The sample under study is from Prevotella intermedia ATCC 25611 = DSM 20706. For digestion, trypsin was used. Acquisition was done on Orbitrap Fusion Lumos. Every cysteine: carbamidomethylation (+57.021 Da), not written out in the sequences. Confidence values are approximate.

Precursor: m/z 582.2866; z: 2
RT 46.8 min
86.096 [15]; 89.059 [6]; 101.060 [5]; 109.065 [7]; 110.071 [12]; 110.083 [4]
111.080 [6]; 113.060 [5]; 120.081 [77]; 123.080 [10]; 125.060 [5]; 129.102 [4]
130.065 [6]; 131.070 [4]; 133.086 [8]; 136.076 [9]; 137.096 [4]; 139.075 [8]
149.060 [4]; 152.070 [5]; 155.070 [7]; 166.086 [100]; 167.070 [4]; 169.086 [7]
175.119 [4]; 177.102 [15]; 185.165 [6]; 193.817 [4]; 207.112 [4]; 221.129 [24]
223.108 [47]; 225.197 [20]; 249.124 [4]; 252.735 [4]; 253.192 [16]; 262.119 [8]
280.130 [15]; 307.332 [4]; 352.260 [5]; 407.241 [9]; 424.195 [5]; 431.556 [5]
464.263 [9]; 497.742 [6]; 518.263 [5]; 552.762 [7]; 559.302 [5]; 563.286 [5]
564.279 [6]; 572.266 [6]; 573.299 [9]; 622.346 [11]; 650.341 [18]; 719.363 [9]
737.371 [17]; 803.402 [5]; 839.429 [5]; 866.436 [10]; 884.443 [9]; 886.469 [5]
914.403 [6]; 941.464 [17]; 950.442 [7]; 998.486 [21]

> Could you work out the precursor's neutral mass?
Neutral mass = 2 × (m/z − 1.00728) = 1162.559 Da.

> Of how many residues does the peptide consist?
Residues: 11.

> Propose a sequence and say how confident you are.
IGVHGWSFGGF [99%]

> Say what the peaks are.
y1 at 166.086, immonium F at 120.081, y2 at 223.108, b10 at 998.486, b6 at 650.341, b7 at 737.371, b9 at 941.464, immonium L/I at 86.096, y3 at 280.130, immonium H at 110.071, a6 at 622.346, b8-18 at 866.436, b5 at 464.263, b8 at 884.443, b7-18 at 719.363, b4 at 407.241, y3-18 at 262.119